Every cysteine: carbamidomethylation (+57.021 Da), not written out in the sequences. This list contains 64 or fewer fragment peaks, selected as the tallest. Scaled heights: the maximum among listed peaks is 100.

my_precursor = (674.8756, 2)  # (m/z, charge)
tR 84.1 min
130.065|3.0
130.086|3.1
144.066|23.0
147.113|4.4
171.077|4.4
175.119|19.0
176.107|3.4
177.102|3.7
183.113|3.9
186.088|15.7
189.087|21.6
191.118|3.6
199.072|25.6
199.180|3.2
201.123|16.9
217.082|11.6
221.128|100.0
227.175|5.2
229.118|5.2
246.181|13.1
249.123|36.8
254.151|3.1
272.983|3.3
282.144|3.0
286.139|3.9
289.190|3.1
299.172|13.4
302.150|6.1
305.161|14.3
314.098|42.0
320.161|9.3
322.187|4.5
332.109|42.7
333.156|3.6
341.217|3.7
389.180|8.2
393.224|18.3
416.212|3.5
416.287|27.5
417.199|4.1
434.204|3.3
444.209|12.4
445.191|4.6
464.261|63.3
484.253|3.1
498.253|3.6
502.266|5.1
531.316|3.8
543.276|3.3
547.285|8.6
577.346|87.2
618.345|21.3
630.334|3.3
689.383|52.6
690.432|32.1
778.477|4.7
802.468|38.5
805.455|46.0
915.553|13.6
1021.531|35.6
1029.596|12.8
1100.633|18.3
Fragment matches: [(147.113, "y1"), (246.181, "y2"), (416.287, "y4"), (531.316, "y5"), (618.345, "y6"), (689.383, "y7"), (802.468, "y8"), (915.553, "y9"), (1029.596, "y10"), (1100.633, "y11"), (249.123, "b2"), (320.161, "b3"), (434.204, "b4"), (547.285, "b5"), (130.086, "y1-NH3"), (393.224, "y8-NH3^2+"), (302.150, "b3-H2O"), (221.128, "a2"), (286.139, "N[Deamidated]GL internal"), (299.172, "ANL internal"), (333.156, "FAN internal"), (341.217, "NLI internal")]
Ranked matches: {"TFANLIASN[Deamidated]GLVK": "99%"}
Matched intensity: 41%; Bonds covered: 10 of 12

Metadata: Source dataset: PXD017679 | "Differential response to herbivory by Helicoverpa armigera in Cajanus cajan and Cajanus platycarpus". In terms of species, the sample is from Cajanus cajan. Sample conditions: material: leaf. Protease for the digest: trypsin. Data acquired on Q Exactive HF.